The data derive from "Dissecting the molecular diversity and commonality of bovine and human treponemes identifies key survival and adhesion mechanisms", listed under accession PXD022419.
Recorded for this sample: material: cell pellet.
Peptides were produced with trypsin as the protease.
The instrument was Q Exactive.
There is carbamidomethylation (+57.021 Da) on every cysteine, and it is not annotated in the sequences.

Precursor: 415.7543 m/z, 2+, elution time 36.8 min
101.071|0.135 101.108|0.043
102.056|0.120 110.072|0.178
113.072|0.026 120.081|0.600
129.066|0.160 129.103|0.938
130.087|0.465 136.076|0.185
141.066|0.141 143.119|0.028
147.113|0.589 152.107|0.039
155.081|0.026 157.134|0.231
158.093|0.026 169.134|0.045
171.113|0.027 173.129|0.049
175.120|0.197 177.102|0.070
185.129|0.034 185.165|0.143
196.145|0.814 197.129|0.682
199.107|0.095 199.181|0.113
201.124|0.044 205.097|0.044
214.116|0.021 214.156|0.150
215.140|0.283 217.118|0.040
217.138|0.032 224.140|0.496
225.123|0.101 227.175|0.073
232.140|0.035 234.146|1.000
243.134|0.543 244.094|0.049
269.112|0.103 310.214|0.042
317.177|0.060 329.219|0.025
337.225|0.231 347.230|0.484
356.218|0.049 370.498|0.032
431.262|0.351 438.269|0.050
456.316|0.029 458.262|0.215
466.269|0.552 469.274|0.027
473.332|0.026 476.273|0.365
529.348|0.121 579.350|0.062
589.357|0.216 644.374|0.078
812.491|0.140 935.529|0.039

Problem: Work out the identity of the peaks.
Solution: 147.113 y1, 234.146 y2, 347.230 y3, 476.273 y4, 589.357 y5, 129.103 y1-H2O, 130.087 y1-NH3, 217.118 y2-NH3, 329.219 y3-H2O, 458.262 y4-H2O, 224.140 b2-H2O, 225.123 b2-NH3, 337.225 b3-H2O, 466.269 b4-H2O, 579.350 b5-H2O, 101.071 a1, 214.156 a2, 173.129 int. IS-CO, 199.181 int. LL-CO, 201.124 int. IS, 215.140 int. LE-CO, 227.175 int. LL, 243.134 int. LE, 356.218 int. LLE, 101.108 immonium K, 102.056 immonium E

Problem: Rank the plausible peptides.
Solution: QLLEISK (99%)